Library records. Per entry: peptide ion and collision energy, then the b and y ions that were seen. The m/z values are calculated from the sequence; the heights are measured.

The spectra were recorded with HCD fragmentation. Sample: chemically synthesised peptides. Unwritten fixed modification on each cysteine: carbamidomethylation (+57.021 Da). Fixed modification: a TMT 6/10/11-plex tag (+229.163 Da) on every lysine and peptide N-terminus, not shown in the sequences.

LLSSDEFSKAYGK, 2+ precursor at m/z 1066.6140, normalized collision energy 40
[343.254,1000] [b1] [376.276,570] [y1] [433.297,300] [y2] [456.338,420] [b2] [543.370,170] [b3]
[596.361,270] [y3] [667.398,290] [y4] [694.403,80] [y8^2] [733.419,150] [b9^2] [745.429,490] [b5]
[874.472,210] [b6] [1021.540,180] [b7] [1024.656,100] [y5] [1111.688,150] [y6] [1258.756,130] [y7]
[1387.799,130] [y8]

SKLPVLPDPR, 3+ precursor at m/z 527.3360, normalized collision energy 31
[175.119,60] [y1] [272.172,750] [y2] [337.734,20] [b2^2] [394.276,70] [b3^2] [492.336,130] [b5^2]
[548.878,210] [b6^2] [654.918,1000] [b8^2] [787.544,20] [b3] [793.457,20] [y7] [983.665,10] [b5]

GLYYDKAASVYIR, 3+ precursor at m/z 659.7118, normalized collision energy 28
[175.119,450] [y1] [287.192,30] [b1] [288.203,30] [y2] [400.276,60] [b2] [563.339,60] [b3]
[568.853,1000] [y8^2] [599.847,120] [b6^2] [626.367,40] [y9^2] [635.366,100] [b7^2] [637.367,50] [y5]
[670.884,90] [b8^2] [707.898,50] [y10^2] [708.404,80] [y6] [714.400,140] [b9^2] [763.935,220] [b10^2]
[779.441,40] [y7] [789.430,60] [y11^2] [841.429,340] [b5] [845.466,320] [b11^2] [845.972,230] [y12^2]
[902.008,210] [b12^2]

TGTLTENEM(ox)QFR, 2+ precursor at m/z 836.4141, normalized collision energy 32
[175.119,1000] [y1] [322.187,250] [y2] [331.218,910] [b1] [388.239,390] [b2] [450.246,330] [y3]
[489.287,800] [b3] [597.281,270] [y4] [602.371,810] [b4] [703.419,600] [b5] [726.324,50] [y5]
[832.461,970] [b6] [840.367,220] [y6] [946.504,540] [b7] [969.409,80] [y7] [1070.457,180] [y8]
[1075.547,910] [b8] [1183.541,100] [y9] [1222.582,130] [b9] [1284.589,60] [y10] [1341.610,180] [y11]
[1350.641,90] [b10]

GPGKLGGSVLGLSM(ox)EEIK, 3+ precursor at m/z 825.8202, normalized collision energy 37
[287.192,180] [b1] [376.276,710] [y1] [399.766,100] [b4^2] [441.266,20] [b3] [447.744,10] [y5^2]
[456.308,80] [b5^2] [484.818,70] [b6^2] [489.360,400] [y2] [513.329,100] [b7^2] [556.845,680] [b8^2]
[606.379,780] [b9^2] [618.402,280] [y3] [632.855,10] [y9^2] [662.921,690] [b10^2] [691.432,1000] [b11^2]
[747.445,290] [y4] [747.974,460] [b12^2] [791.490,310] [b13^2] [865.008,20] [b14^2] [894.480,50] [y5]
[911.608,20] [b5] [929.529,40] [b15^2] [968.629,10] [b6] [981.512,70] [y6] [994.050,50] [b16^2]
[1025.651,20] [b7] [1050.592,20] [b17^2] [1094.596,20] [y7] [1112.683,50] [b8] [1151.618,70] [y8]
[1211.751,50] [b9] [1264.702,20] [y9] [1324.835,40] [b10] [1381.857,30] [b11]

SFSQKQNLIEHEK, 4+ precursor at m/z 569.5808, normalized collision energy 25
[321.692,875] [y3^2] [376.276,500] [y1] [386.214,375] [y4^2] [505.318,625] [y2] [518.813,250] [b5^2]
[582.843,250] [b6^2] [591.002,500] [b11^3] [634.016,625] [b12^3] [639.864,625] [b7^2] [642.377,625] [y3]
[696.406,1000] [b8^2] [752.948,625] [b9^2] [771.420,625] [y4] [817.469,1000] [b10^2] [884.504,125] [y5]